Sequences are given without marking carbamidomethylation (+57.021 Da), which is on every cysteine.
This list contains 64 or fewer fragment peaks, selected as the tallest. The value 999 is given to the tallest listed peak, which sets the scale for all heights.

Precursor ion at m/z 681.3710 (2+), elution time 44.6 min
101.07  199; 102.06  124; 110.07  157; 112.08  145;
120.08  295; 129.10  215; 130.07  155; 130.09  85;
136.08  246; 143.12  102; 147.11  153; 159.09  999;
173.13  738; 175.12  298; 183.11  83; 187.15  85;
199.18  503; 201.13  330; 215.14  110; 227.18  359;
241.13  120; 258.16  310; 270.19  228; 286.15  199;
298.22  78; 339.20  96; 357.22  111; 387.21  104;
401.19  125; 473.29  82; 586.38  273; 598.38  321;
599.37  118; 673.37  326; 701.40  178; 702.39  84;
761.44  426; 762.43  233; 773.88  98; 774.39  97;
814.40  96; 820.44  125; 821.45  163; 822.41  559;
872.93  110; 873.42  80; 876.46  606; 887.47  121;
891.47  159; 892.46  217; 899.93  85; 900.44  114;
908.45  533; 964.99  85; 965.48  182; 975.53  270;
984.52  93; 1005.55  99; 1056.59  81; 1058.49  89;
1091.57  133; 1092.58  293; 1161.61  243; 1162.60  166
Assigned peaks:
- 136.08: imm. Y
- 159.09: imm. W
- 173.13: a2
- 175.12: y1
- 183.11: b2-H2O
- 201.13: b2
- 387.21: b3
- 598.38: y5
- 761.44: y6
- 876.46: y7
- 975.53: y8
- 1161.61: y9
Candidate: TVWVDYPNIVR (near certain, 99%)
Molecular formula: C64H96N16O17
Precursor mass error: +9.9 ppm
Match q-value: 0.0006
Source protein: Pyruvate kinase PKLR (PKLR, P30613)
Organism: Homo sapiens
Precursor neutral mass: 1360.727 Da
Order not shown by the fragments: T1-V2, P7-V10

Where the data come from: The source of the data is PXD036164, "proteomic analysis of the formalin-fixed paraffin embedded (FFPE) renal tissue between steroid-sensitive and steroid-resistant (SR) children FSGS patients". The sample was prepared from Homo sapiens. Sample conditions: material: kidney biopsy, formalin-fixed paraffin-embedded; clinical group: focal segmental glomerulosclerosis (children). Peptides were produced with trypsin as the protease. MS/MS on Q Exactive HF, fragmentation by HCD.